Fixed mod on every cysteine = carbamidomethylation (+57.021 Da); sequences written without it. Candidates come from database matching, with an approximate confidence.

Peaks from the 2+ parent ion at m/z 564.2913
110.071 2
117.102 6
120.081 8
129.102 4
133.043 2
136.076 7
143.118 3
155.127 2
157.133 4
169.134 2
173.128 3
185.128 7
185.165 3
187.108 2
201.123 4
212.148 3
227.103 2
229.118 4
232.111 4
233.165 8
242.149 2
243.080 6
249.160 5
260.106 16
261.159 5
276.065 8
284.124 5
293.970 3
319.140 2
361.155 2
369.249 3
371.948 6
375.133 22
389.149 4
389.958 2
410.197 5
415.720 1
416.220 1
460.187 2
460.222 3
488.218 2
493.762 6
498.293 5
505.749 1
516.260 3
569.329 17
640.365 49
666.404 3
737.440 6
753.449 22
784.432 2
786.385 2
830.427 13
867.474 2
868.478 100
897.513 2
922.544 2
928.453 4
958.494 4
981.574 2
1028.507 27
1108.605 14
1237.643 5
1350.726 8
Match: VCDIAAELAR[+10.0083]
Certainty: 0.99
PTMs: a heavy SILAC label on R10 | Calculated monoisotopic mass: 1126.5680 Da | Intensity explained: 63% | Backbone bonds with an ion: 8 of 9 | From protein: Importin-5 (IPO5, O00410) | Organism: Homo sapiens | Neutral mass: 1126.568 Da
Matched peaks:
- 133.04: immonium C(cam)
- 185.13: y1
- 201.12: DI-CO internal
- 229.12: DI internal
- 232.11: a2
- 260.11: b2
- 276.07: CD internal
- 369.25: y3
- 375.13: b3
- 389.15: CDI internal
- 460.19: CDIA internal
- 460.22: a4
- 488.22: b4
- 498.29: y4
- 505.75: y9-H2O++
- 569.33: y5
- 640.37: y6
- 753.45: y7
- 868.48: y8
- 1028.51: y9

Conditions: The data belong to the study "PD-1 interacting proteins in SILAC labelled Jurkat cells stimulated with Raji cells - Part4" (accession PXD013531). Sample from Homo sapiens. The study identifies proteins that interact with PD-1 in Jurkat T cells expressing Twin-Strep-tagged PD-1 after contact with SILAC heavy-labelled Raji B cells, expressing or lacking PD-L1, that present the superantigen SEE. Cells were analysed before stimulation and after 2 min of stimulation, in three independent replicates. Jurkat-PD-1-OST cells mixed with SILAC heavy (Lys8/Arg10) Raji cells plus SEE, lysed in n-dodecyl-β-maltoside, Strep-Tactin affinity purification, trypsin digestion; Orbitrap Fusion Lumos HCD data-dependent acquisition. Recorded for this sample: strain: Jurkat T cells with heavy-labelled Raji B cells; material: PD-1-OST affinity-purified complexes from cell lysate; extract: Strep-Tactin affinity purification. Enzymatic digestion was performed using trypsin. Spectrometer: Orbitrap Fusion Lumos. The software merged each recognised isotope cluster into one peak at charge 1.